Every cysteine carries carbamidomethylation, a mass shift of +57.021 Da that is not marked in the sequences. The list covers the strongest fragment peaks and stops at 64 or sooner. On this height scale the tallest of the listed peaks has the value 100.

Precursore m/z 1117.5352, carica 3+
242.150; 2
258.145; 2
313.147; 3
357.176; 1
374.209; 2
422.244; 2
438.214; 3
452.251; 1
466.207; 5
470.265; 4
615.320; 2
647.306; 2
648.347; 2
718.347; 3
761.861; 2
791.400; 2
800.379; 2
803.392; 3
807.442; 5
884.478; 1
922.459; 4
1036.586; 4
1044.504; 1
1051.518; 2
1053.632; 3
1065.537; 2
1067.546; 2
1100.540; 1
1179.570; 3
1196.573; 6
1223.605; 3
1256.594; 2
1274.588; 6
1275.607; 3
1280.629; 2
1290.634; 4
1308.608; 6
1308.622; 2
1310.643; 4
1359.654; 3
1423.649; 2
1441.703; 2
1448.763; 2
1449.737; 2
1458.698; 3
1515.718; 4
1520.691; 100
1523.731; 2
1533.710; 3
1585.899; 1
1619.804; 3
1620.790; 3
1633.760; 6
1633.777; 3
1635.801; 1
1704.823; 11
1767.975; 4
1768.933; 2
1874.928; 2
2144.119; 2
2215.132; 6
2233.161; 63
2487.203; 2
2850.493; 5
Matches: {"TGTPIYGTDGVLDDAGIAIPDEQEDEVEKFR": "99%"}
Precursor mass error: -0.0 ppm; Backbone bonds with an ion: 16 of 30; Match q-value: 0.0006; From protein: BFN domain-containing protein (SRIMR7_35870, A0ABY3ZDI0); Taxon: Streptomyces rimosus; Observed mass: 3349.584 Da; Residues whose order the peaks leave open: T1-P4, G7-T8, D9-D13, D14-A15, E26-R31
Interpreted peaks:
242.150; 2 = internal AGI
258.145; 2 = internal EK
313.147; 3 = unknown
357.176; 1 = b4
374.209; 2 = internal PIY
422.244; 2 = unknown
438.214; 3 = unknown
452.251; 1 = b5-H2O
466.207; 5 = unknown
470.265; 4 = b5
615.320; 2 = b6-H2O
647.306; 2 = internal PIYGTD
648.347; 2 = unknown
718.347; 3 = unknown
761.861; 2 = unknown
791.400; 2 = b8
800.379; 2 = unknown
803.392; 3 = unknown
807.442; 5 = y6
884.478; 1 = unknown
922.459; 4 = y7
1036.586; 4 = unknown
1044.504; 1 = b11-H2O
1051.518; 2 = y8
1053.632; 3 = unknown
1065.537; 2 = unknown
1067.546; 2 = unknown
1100.540; 1 = unknown
1179.570; 3 = y9
1196.573; 6 = unknown
1223.605; 3 = unknown
1256.594; 2 = unknown
1274.588; 6 = unknown
1275.607; 3 = unknown
1280.629; 2 = y23²⁺
1290.634; 4 = b13
1308.608; 6 = y10
1308.622; 2 = unknown
1310.643; 4 = unknown
1359.654; 3 = y25²⁺
1423.649; 2 = y11
1441.703; 2 = unknown
1448.763; 2 = unknown
1449.737; 2 = unknown
1458.698; 3 = b15-H2O
1515.718; 4 = b16-H2O
1520.691; 100 = y12
1523.731; 2 = unknown
1533.710; 3 = b16
1585.899; 1 = unknown
1619.804; 3 = unknown
1620.790; 3 = unknown
1633.760; 6 = unknown
1633.777; 3 = y13
1635.801; 1 = unknown
1704.823; 11 = y14
1767.975; 4 = unknown
1768.933; 2 = unknown
1874.928; 2 = y16
2144.119; 2 = unknown
2215.132; 6 = unknown
2233.161; 63 = unknown
2487.203; 2 = unknown
2850.493; 5 = unknown

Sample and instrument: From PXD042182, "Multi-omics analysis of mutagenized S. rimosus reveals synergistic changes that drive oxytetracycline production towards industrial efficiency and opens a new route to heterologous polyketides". The sample was prepared from Streptomyces rimosus subsp. rimosus. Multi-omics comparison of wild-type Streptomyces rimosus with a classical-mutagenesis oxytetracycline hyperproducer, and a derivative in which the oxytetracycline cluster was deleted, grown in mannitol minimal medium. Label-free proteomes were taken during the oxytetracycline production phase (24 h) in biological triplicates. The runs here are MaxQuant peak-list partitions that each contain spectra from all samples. Sample details: material: cells. Proteins were cut into peptides with trypsin. The measurements were made on Q Exactive HF. Charge deconvolution was applied to those fragments whose charge was readable.